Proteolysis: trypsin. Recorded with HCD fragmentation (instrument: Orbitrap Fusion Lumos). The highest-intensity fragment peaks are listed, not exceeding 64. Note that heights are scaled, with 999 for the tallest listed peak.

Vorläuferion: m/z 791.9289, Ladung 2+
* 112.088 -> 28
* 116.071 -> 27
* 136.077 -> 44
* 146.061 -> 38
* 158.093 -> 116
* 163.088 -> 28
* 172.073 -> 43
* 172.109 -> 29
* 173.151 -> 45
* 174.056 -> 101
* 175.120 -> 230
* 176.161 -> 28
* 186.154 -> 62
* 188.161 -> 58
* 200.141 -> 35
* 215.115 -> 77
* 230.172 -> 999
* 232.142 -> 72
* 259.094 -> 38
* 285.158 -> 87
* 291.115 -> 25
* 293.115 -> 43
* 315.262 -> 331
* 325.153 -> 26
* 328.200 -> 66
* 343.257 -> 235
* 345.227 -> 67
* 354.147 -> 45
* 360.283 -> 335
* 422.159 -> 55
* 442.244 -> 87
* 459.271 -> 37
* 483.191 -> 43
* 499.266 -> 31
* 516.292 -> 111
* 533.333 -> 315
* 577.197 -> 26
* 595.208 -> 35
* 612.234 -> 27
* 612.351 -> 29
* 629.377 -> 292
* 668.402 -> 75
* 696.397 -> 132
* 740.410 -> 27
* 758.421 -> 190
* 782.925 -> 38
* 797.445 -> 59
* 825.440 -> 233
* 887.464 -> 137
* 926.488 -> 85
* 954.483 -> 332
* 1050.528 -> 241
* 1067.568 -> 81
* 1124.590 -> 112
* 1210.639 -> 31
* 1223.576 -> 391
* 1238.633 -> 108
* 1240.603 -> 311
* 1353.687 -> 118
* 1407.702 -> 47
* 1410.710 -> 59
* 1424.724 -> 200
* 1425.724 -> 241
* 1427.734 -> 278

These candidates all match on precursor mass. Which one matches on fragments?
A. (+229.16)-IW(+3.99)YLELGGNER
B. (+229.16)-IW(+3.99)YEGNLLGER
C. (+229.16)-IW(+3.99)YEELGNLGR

Option C: (+229.16)-IW(+3.99)YEELGNLGR. Matched b and y fragment ions: 7 for A, 9 for B and 18 for C.

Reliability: 0.90
Peaks accounted for: 112.088 -> immonium R-NH3, 136.077 -> immonium Y, 158.093 -> y(1)-NH3, 172.073 -> GN internal, 175.120 -> y(1), 215.115 -> y(2)-NH3, 230.172 -> cleaved tag, 232.142 -> y(2), 259.094 -> EE internal, 285.158 -> LGN internal, 293.115 -> YE internal, 315.262 -> a(1), 328.200 -> y(3)-NH3, 343.257 -> b(1), 345.227 -> y(3), 354.147 -> W(+3.99)Y internal, 422.159 -> YEE internal, 442.244 -> y(4)-NH3, 459.271 -> y(4), 483.191 -> W(+3.99)YE internal, 499.266 -> y(5)-NH3, 516.292 -> y(5), 533.333 -> b(2), 612.234 -> W(+3.99)YEE internal, 612.351 -> y(6)-NH3, 629.377 -> y(6), 668.402 -> a(3), 696.397 -> b(3), 740.410 -> y(7)-H2O, 758.421 -> y(7), 782.925 -> parent-H2O^2, 797.445 -> a(4), 825.440 -> b(4), 887.464 -> y(8), 926.488 -> a(5), 954.483 -> b(5), 1050.528 -> y(9), 1067.568 -> b(6), 1124.590 -> b(7), 1210.639 -> a(8), 1223.576 -> y(10)-NH3, 1238.633 -> b(8), 1240.603 -> y(10)